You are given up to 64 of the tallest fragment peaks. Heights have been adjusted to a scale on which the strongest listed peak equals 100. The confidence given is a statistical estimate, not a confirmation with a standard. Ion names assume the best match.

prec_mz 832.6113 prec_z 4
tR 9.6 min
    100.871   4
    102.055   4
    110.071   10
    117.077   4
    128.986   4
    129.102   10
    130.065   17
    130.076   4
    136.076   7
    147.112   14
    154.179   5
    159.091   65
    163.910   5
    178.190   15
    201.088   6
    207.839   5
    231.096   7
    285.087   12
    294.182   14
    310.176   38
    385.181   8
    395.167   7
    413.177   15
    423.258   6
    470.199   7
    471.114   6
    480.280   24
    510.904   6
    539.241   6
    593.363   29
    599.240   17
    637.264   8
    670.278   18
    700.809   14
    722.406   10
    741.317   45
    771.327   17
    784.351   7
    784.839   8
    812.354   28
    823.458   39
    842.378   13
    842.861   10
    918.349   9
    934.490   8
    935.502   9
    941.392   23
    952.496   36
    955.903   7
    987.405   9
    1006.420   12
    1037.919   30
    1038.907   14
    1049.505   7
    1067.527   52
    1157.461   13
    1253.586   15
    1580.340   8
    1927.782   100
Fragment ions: 147.112 y1+, 310.176 y2+, 423.258 y3+, 480.280 y4+, 593.363 y5+, 722.406 y6+, 823.458 y7+, 952.496 y8+, 1067.527 y9+, 1253.586 y10+, 413.177 b4+, 470.199 b5+, 599.240 b6+, 670.278 b7+, 741.317 b8+, 812.354 b9+, 941.392 b10+, 1157.461 b12+, 700.809 b14++, 784.839 b16++, 1927.782 b19+, 1037.919 b20++, 129.102 y1-H2O+, 934.490 y8-H2O+, 1049.505 y9-H2O+, 395.167 b4-H2O+, 385.181 a4+, 784.351 a9+, 201.088 int(EA), 231.096 int(ET), 102.055 imm E, 110.071 imm H, 136.076 imm Y, 159.091 imm W
Leading candidate: SSTHGEAAAETDSRPADEDM(ox)WDETELGLYK (99%)
Monoisotopic mass: 3326.4157 Da | Matched intensity: 76% | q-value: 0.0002 | Neutral mass: 3326.416 Da

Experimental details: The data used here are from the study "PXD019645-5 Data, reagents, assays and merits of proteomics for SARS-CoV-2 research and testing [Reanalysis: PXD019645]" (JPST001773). Protease for the digest: trypsin. The instrument was Orbitrap Fusion Lumos.